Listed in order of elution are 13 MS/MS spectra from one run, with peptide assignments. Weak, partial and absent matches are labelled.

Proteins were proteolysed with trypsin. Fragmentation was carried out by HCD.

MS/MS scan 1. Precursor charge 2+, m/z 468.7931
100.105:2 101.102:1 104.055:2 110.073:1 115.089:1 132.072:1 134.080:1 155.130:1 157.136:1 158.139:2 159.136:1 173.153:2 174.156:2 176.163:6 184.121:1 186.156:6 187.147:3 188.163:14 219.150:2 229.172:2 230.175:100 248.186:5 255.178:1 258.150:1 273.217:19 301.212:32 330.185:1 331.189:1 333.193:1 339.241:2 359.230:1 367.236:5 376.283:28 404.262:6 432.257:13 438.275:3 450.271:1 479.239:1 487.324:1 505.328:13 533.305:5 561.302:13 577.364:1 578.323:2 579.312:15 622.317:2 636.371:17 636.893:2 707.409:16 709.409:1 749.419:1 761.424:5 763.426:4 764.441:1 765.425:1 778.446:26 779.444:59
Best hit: unidentified

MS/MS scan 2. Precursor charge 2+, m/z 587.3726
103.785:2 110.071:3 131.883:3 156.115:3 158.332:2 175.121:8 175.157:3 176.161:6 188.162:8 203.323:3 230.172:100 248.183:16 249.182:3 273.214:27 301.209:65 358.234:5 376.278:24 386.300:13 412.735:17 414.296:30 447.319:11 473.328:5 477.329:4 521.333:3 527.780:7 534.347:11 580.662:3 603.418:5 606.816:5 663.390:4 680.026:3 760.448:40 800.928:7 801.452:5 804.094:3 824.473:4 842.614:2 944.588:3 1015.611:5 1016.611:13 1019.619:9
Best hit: (tmt)-ALPEGTK(tmt) - 90%
Order not shown by the fragments: none
Peak assignments: 230.172 cleaved tag, 301.209 b(1), 760.448 y(5), 414.296 b(2), 273.214 a(1), 376.278 y(1), 386.300 a(2), 534.347 y(3), 663.390 y(4), 477.329 y(2)

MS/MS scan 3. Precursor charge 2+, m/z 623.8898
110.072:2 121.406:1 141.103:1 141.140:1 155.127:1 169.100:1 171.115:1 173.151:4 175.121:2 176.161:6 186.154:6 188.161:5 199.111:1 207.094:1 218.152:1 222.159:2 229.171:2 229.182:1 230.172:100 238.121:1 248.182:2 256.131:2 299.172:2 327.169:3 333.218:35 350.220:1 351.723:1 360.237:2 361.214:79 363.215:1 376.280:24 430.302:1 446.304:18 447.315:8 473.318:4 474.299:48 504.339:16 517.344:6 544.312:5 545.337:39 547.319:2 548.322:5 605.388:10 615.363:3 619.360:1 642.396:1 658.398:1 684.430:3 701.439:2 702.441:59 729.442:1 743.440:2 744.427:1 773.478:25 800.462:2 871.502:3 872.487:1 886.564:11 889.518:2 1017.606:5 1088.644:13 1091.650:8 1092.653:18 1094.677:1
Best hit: unknown

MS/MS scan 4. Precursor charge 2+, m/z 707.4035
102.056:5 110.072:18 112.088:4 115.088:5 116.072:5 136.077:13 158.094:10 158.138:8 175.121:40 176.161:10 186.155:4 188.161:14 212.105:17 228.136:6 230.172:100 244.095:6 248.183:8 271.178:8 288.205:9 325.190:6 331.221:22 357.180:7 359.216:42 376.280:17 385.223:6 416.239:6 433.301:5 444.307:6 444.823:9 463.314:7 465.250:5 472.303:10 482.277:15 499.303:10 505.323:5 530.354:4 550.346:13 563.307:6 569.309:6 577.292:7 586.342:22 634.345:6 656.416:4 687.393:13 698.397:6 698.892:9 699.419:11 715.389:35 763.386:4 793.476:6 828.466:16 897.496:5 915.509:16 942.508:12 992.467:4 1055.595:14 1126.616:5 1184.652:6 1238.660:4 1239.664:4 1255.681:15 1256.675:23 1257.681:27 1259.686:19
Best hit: (tmt)-EINEISPNLR - 98%
Order not shown by the fragments: P7-N8
Peak assignments: 230.172 cleaved tag, 359.216 b(1), 175.121 y(1), 715.389 b(4), 586.342 b(3), 331.221 a(1), 212.105 internal PN, 828.466 b(5), 915.509 b(6), 482.277 y(4)-17, 1055.595 y(9), 687.393 a(4), 942.508 y(8), 699.419 y(6), 158.094 y(1)-17, 472.303 b(2), 499.303 y(4), 288.205 y(2), 698.892 parent-17^2, 271.178 y(2)-17, 357.180 internal INE, 244.095 internal NE, 444.307 a(2), 325.190 internal PNL, 228.136 internal IN, 385.223 y(3)-17, 698.397 parent-18^2, 569.309 b(3)-17, 1126.616 b(8), 897.496 b(6)-18, 102.056 immonium E, 112.088 immonium R-17

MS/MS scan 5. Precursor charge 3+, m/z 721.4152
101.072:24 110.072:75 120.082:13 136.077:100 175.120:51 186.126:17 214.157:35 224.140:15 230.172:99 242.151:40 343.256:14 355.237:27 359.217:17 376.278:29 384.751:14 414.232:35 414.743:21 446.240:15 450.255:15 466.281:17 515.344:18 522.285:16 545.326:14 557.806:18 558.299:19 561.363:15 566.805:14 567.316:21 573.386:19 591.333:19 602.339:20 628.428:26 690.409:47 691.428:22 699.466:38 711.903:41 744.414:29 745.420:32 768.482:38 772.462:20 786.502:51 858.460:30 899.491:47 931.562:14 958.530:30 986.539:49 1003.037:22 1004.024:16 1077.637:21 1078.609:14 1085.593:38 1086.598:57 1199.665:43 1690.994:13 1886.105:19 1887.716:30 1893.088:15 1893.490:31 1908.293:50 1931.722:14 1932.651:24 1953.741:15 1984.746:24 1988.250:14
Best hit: (tmt)-VVSIASYQVSPNDVVSIR - 90%
Order not shown by the fragments: V1-S3, Y7-V9, P11-I17
Peak assignments: 136.077 immonium Y, 230.172 cleaved tag, 175.120 y(1), 786.502 b(6), 986.539 y(9), 699.466 b(5), 768.482 b(6)-18, 628.428 b(4), 101.072 immonium Q, 515.344 b(3), 450.255 y(8)^2, 931.562 b(7)-18

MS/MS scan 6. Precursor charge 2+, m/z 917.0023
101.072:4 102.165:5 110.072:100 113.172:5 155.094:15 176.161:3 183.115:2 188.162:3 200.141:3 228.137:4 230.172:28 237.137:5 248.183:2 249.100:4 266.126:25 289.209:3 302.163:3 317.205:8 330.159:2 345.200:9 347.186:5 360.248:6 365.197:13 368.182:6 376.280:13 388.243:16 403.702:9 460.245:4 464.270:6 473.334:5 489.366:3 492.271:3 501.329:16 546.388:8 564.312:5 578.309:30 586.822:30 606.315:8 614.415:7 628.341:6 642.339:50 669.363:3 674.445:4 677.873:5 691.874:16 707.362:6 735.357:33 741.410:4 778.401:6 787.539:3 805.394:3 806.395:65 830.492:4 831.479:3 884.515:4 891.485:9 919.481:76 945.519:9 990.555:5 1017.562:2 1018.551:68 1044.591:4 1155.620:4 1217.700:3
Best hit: no confident match

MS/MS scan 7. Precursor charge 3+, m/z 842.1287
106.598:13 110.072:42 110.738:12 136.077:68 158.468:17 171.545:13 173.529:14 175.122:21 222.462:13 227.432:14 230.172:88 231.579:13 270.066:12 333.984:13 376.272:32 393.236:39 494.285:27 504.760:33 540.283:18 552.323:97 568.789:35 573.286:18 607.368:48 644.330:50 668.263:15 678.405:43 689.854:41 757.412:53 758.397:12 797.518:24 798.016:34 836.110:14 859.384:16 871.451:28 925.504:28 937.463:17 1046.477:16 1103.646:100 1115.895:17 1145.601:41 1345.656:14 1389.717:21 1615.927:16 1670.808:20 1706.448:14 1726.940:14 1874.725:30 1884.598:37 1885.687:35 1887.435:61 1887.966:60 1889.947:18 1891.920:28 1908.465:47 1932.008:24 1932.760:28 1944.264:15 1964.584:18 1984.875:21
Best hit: (tmt)-NQGDIPAYGYIPPFTDGLK(tmt) - 75% / other - 25%
Peak assignments: 1103.646 y(8), 552.323 y(8)^2, 230.172 cleaved tag, 136.077 immonium Y, 757.412 b(5), 644.330 b(4), 1145.601 b(9), 376.272 y(1), 925.504 b(7), 836.110 parent-18^3

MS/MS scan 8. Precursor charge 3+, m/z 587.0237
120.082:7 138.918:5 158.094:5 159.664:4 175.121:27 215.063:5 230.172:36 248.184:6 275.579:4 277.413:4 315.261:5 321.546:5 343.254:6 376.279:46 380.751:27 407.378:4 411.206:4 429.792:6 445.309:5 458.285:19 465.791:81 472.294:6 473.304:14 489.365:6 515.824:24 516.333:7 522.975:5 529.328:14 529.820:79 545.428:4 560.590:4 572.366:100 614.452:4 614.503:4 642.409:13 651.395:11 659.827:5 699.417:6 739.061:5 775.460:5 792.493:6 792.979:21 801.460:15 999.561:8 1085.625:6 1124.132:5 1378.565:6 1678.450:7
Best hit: (tmt)-IDAIIEDIK(tmt)DR - 80% / other - 20%
Peak assignments: 230.172 cleaved tag, 175.121 y(1), 380.751 y(4)^2, 792.979 b(10)^2, 458.285 b(2), 529.328 b(3), 642.409 b(4), 651.395 y(9)^2, 999.561 b(7), 343.254 b(1), 315.261 a(1), 158.094 y(1)-17

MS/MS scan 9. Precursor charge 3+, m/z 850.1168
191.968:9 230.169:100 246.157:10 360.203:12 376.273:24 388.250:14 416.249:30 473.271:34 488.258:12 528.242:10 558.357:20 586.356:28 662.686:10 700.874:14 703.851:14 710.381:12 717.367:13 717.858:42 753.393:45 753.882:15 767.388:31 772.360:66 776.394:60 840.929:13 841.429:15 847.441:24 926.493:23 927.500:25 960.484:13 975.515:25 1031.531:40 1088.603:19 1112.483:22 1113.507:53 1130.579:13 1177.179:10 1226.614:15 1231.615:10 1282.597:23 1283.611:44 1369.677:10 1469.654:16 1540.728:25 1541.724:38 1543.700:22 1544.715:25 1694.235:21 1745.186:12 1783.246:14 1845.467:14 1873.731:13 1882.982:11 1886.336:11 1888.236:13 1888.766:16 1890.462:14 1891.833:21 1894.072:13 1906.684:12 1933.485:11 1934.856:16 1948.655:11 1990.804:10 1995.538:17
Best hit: (tmt)-VFNEQQLTQTVAEAMQAAIAR - 70% / other - 30%
Peak assignments: 230.169 cleaved tag, 1031.531 y(10), 975.515 b(6), 847.441 b(5), 1088.603 b(7), 1130.579 y(11), 960.484 y(9), 246.157 y(2)

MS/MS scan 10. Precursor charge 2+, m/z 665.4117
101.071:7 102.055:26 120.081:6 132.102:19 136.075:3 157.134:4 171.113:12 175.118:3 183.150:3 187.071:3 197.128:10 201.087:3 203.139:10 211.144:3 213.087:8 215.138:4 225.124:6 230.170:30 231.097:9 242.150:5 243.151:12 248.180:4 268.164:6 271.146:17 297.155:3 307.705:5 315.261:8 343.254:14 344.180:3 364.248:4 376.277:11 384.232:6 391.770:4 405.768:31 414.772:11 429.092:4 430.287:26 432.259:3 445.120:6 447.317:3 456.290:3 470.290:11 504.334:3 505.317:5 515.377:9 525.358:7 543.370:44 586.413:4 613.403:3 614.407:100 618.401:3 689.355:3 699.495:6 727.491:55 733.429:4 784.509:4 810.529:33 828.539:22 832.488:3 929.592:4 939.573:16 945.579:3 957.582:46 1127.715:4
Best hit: (tmt)-LSIALTELGAL - 90%
Order not shown by the fragments: L8-G9
Peak assignments: 614.407 b(4), 727.491 b(5), 957.582 b(7), 543.370 b(3), 810.529 b(6)-18, 230.170 cleaved tag, 102.055 immonium E, 430.287 b(2), 828.539 b(6), 132.102 y(1), 939.573 b(7)-18, 343.254 b(1), 171.113 internal LG, 197.128 internal LT-18, 203.139 y(2), 515.377 a(3), 231.097 internal TE, 213.087 internal TE-18, 315.261 a(1), 525.358 b(3)-18, 699.495 a(5), 242.150 y(3)-18, 586.413 a(4), 929.592 a(7), 215.138 internal LT, 344.180 internal LTE

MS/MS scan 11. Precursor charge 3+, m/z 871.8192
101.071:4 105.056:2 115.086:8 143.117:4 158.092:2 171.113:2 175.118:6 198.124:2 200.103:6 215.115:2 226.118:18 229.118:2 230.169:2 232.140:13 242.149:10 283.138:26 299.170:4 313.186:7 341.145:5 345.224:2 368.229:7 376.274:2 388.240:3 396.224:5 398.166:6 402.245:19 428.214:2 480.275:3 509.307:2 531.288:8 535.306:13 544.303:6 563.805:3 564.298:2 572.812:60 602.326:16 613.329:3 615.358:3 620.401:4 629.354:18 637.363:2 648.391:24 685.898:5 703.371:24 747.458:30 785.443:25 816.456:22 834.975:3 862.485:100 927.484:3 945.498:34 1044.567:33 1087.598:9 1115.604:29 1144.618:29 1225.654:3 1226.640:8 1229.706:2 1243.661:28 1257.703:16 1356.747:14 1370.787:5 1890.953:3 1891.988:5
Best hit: (tmt)-GTFIVDPQGIIQAVEITAEGIGR - 90%
Order not shown by the fragments: G1-T2, P7-Q8
Peak assignments: 862.485 b(6), 945.498 y(9), 1044.567 y(10), 747.458 b(5), 1115.604 y(11), 1144.618 b(9), 1243.661 y(12), 283.138 internal PQG, 703.371 y(7), 648.391 b(4), 816.456 y(8), 402.245 y(4), 226.118 internal PQ, 1257.703 b(10), 602.326 y(6), 1356.747 y(13), 535.306 b(3), 232.140 y(2), 242.149 internal IQ, 1087.598 b(8), 531.288 y(5), 1226.640 y(12)-17, 313.186 internal IQA, 175.118 y(1), 200.103 internal QA, 398.166 internal DPQG, 1370.787 b(11), 341.145 internal DPQ, 396.224 internal PQGI, 101.071 immonium Q, 143.117 internal GI-28, 299.170 internal QGI, 1225.654 y(12)-18, 388.240 b(2), 927.484 y(9)-18, 613.329 y(12)-18^2, 637.363 internal PQGIIQ, 229.118 internal VE, 158.092 y(1)-17, 230.169 cleaved tag, 428.214 internal QAVE, 215.115 y(2)-17, 171.113 internal GI, 345.224 y(3), 198.124 internal PQ-28, 509.307 internal PQGII, 1229.706 a(10)

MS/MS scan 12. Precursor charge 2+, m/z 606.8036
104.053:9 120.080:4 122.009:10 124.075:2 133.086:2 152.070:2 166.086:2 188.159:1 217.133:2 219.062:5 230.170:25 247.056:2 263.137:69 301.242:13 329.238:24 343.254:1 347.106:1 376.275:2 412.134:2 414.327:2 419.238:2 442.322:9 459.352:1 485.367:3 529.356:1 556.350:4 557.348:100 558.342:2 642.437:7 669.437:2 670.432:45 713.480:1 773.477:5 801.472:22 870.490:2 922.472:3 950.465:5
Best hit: unknown

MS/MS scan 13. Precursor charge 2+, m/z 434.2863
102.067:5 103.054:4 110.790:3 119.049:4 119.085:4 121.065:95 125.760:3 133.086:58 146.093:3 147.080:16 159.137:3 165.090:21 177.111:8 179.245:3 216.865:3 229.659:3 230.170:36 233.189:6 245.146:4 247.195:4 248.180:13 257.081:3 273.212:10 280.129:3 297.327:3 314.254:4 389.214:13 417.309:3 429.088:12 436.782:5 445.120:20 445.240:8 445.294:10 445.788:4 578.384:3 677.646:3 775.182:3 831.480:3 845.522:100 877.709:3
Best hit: no peptide assigned